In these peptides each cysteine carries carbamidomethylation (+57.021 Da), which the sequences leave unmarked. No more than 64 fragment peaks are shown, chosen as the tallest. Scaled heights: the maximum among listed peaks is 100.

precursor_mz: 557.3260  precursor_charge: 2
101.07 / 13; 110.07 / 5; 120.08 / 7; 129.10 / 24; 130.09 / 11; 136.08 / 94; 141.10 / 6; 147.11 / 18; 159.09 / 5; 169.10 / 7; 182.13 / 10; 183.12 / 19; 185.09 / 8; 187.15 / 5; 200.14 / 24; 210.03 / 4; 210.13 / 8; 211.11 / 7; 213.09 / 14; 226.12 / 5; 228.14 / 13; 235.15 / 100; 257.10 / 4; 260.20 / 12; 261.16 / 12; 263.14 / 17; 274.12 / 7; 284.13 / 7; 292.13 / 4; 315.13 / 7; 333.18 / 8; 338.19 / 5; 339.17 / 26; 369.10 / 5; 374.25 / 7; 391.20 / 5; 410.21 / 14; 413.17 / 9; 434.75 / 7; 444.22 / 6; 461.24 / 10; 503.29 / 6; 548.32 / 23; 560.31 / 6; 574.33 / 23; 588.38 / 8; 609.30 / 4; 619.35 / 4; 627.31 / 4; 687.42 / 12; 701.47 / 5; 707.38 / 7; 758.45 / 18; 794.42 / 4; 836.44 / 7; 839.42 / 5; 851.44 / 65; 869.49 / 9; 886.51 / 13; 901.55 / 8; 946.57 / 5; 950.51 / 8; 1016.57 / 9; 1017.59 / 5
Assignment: QVQAIANEIK, 99%
PTMs: none
Formula: C48H84N14O16
Mass error: +16.6 ppm
Explained intensity: 37%
Backbone bonds with an ion: 7 of 9
Residues whose order the peaks leave open: Q1-V2, N7-E8
Peaks accounted for: {"a1": 101.07, "y1-H2O": 129.10, "y1-NH3": 130.09, "y1": 147.11, "a2": 200.14, "b2-H2O": 210.13, "b2-NH3": 211.11, "b2": 228.14, "y2": 260.20, "internal ANE": 315.13, "b3-H2O": 338.19, "b3-NH3": 339.17, "b4-NH3": 410.21, "y8-H2O(2+)": 434.75, "y4": 503.29, "precursor-H2O(2+)": 548.32, "y5": 574.33, "y6": 687.42, "y7": 758.45, "b8-H2O": 836.44, "y8-NH3": 869.49, "y8": 886.51, "b9-NH3": 950.51}
Probably mixed in: YVGSFVQADK, 2+, precursor 557.29. Ions: b2 263.14, y3 333.18, y4 461.24, y5 560.31, y6 707.38, y7 794.42, y8 851.44

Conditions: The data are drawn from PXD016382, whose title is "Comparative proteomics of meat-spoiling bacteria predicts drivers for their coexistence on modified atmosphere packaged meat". Recorded for this sample: material: bacterial cells; medium: meat simulation medium; time: exponential growth phase. The protein sample was treated with trypsin for digestion. Mass spectrometer Q Exactive HF-X, fragmentation HCD.